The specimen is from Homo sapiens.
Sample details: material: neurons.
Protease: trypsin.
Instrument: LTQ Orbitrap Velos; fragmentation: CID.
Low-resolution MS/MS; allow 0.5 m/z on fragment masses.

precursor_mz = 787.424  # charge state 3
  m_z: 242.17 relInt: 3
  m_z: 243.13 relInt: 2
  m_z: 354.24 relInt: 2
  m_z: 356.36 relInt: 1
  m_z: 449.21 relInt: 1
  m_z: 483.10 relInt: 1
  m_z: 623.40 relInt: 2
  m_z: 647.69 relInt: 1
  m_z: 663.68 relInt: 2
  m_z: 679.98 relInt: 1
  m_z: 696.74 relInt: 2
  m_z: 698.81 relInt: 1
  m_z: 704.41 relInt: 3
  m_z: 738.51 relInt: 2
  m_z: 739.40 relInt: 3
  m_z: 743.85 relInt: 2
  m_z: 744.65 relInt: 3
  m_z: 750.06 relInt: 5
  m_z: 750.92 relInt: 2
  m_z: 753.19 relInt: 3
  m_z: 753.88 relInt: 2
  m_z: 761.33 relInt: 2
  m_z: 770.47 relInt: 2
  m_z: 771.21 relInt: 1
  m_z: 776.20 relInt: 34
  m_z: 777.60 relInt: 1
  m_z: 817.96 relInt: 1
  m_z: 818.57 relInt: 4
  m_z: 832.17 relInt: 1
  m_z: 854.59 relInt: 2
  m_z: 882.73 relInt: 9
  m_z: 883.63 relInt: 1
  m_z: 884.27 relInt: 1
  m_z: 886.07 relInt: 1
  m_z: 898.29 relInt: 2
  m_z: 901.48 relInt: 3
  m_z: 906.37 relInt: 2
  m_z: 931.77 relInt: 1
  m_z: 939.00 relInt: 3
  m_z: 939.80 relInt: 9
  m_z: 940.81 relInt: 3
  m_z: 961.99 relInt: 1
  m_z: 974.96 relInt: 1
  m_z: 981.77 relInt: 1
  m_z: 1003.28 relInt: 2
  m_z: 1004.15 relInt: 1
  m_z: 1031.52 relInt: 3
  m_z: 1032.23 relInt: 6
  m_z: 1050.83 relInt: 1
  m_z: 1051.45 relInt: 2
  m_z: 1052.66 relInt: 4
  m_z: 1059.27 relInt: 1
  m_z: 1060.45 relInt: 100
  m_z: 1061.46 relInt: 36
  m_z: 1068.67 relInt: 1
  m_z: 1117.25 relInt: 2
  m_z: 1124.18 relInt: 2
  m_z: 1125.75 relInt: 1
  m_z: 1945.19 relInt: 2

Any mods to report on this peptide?
No, nothing to report.

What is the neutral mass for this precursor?
2359.250 Da; that is (m/z − 1.00728) times 3.

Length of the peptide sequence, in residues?
A total of 21 residues.

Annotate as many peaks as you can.
1052.66 is y9; 753.19 is y13++; 882.73 is y15++; 939.00 is y16++; 1031.52 is y18++; 1060.45 is y19++; 1124.18 is y20++; 750.06 is y20+++; 242.17 is b2; 744.65 is y13-H2O++

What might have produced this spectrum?
1. LQGGQLEEVILQAEHELNLAR - 0.99

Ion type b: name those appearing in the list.
b2.